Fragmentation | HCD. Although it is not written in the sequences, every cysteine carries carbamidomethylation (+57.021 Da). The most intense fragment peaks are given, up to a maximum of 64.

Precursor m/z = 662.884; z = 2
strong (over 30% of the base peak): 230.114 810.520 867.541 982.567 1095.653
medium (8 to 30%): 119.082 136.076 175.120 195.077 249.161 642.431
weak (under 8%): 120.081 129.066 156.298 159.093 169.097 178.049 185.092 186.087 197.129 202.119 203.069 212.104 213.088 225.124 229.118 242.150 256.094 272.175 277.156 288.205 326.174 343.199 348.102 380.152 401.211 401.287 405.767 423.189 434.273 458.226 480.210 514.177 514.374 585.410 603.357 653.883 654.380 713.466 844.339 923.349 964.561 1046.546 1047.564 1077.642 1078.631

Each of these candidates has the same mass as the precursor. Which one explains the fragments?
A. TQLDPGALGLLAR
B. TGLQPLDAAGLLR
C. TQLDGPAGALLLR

C fits best. Matched b and y ions stand at 10 for A, 3 for B and 16 for C.

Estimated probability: 99%
Fragment assignments:
ion	m/z
b2	230.114
y9	867.541
y11	1095.653
y10	982.567
y8	810.520
y6	642.431
y1	175.120
y2	288.205
b2-18	212.104
b3	343.199
y3	401.287
y4	514.374
y12-18^2	603.357
y5	585.410
y11-18	1077.642
y8^2	405.767
y9^2	434.273
a2	202.119
y11-17	1078.631
y7	713.466
y10-18	964.561
b4	458.226
p-18^2 isotope	654.380
p-18^2	653.883
b3-17	326.174
internal LD	229.118
b2-17	213.088
internal QL	242.150
internal AG	129.066
internal PA	169.097